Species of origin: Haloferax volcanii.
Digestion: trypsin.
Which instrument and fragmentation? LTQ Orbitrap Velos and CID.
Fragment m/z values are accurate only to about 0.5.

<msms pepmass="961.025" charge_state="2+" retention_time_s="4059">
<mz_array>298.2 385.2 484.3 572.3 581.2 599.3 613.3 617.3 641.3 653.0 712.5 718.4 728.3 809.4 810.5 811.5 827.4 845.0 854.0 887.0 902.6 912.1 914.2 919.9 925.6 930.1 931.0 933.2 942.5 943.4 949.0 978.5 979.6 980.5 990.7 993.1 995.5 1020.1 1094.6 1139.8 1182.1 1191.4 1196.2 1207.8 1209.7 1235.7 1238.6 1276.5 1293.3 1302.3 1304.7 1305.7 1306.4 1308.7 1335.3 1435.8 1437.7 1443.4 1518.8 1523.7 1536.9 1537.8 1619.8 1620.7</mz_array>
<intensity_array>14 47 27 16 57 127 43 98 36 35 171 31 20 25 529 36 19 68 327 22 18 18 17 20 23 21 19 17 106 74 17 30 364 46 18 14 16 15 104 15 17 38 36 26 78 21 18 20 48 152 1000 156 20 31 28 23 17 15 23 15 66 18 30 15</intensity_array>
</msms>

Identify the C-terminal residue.
Arginine (R).

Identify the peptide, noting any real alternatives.
TLSPSMPIDPAVVEVPLR
Match probability: 0.99
Other possibilities: none in contention

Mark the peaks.
* 385.2 = y3
* 484.3 = y4
* 599.3 = b6-18
* 613.3 = y5
* 617.3 = b6
* 653.0 = y12^2
* 712.5 = y6
* 718.4 = y13^2
* 809.4 = b8-18
* 810.5 = y15^2
* 811.5 = y7
* 827.4 = b8
* 845.0 = y16-18^2
* 854.0 = y16^2
* 942.5 = b9
* 943.4 = b9 M+1
* 979.6 = y9
* 980.5 = y9 M+1
* 1094.6 = y10
* 1207.8 = y11
* 1209.7 = b12
* 1304.7 = y12
* 1305.7 = y12 M+1
* 1308.7 = b13
* 1435.8 = y13
* 1437.7 = b14
* 1518.8 = b15-18
* 1536.9 = b15
* 1537.8 = b15 M+1
* 1619.8 = y15
* 1620.7 = y15 M+1

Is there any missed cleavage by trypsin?
No missed sites.